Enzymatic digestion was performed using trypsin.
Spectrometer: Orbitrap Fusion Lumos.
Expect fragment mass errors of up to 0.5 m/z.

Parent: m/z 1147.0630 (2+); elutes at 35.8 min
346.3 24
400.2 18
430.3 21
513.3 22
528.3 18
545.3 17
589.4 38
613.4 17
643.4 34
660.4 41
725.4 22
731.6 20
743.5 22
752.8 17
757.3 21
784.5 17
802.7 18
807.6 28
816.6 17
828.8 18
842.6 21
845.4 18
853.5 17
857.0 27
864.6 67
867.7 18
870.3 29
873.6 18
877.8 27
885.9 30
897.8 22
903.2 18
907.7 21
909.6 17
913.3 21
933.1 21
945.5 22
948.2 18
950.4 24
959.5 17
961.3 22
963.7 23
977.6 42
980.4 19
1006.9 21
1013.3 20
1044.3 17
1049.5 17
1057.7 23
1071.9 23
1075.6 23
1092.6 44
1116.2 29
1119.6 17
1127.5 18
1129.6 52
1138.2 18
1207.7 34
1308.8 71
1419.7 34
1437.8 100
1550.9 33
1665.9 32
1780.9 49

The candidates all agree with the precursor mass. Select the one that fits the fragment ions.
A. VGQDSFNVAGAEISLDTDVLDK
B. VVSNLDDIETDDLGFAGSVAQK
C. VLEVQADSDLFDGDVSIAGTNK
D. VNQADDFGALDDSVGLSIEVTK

B: VVSNLDDIETDDLGFAGSVAQK. Matching the b and y ions to the spectrum gives 2 for A, 16 for B, 2 for C and 5 for D.

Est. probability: 99%
Assigned peaks: y3 at 346.3 | y6 at 589.4 | y7 at 660.4 | y8 at 807.6 | y9 at 864.6 | y10 at 977.6 | y11 at 1092.6 | y12 at 1207.7 | y13 at 1308.8 | y14 at 1437.8 | y15 at 1550.9 | y16 at 1665.9 | y17 at 1780.9 | b4 at 400.2 | b5 at 513.3 | b7 at 743.5 | y7-NH3 at 643.4 | b7-H2O at 725.4 | prec-H2O++ at 1138.2